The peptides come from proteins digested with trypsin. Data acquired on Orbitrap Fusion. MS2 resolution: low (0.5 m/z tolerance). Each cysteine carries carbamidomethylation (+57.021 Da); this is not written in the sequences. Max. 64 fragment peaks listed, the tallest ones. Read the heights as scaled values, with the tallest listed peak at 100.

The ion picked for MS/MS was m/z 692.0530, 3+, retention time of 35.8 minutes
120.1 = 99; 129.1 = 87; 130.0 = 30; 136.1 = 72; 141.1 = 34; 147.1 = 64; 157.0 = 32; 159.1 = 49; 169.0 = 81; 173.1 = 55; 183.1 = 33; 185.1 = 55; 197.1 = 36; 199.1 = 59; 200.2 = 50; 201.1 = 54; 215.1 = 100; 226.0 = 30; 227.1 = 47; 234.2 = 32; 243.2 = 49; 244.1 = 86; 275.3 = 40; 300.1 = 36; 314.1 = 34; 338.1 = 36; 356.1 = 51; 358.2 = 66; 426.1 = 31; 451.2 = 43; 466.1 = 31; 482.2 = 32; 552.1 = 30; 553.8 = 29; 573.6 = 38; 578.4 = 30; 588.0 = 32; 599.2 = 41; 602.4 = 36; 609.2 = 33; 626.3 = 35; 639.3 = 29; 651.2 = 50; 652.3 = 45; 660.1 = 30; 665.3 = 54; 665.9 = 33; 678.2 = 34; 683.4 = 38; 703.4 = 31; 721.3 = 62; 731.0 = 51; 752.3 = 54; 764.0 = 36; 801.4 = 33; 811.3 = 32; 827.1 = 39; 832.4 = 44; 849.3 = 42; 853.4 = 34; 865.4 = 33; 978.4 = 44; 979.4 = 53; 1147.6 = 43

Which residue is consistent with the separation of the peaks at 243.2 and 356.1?
Delta = 112.9; match: leucine or isoleucine (L/I) (residue mass 113.1).

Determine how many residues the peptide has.
Residues: 18.

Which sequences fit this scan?
ELILISLVSQEQSLYNPK
Reliability: 99%

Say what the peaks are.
{"136.1": "immonium Y", "147.1": "y1", "215.1": "a2", "226.0": "y2-H2O or b2-NH3", "243.2": "b2", "244.1": "y2", "356.1": "b3", "358.2": "y3", "553.8": "y9++", "703.4": "y12++", "721.3": "y6", "849.3": "y7", "978.4": "y8"}

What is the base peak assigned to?
The signal at m/z 215.1 corresponds to a2, namely the first 2 residues (EL), charge 1+, minus CO.

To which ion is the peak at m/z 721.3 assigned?
The peak at m/z 721.3 is the ion y6, which here means the last 6 residues (SLYNPK), charge 1+.

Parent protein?
RE44946p (CG8765, Q6NNV5, Drosophila melanogaster), residues 39 to 56; the same sequence is also encoded elsewhere (other genes: 1).

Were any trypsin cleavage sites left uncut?
Zero missed sites.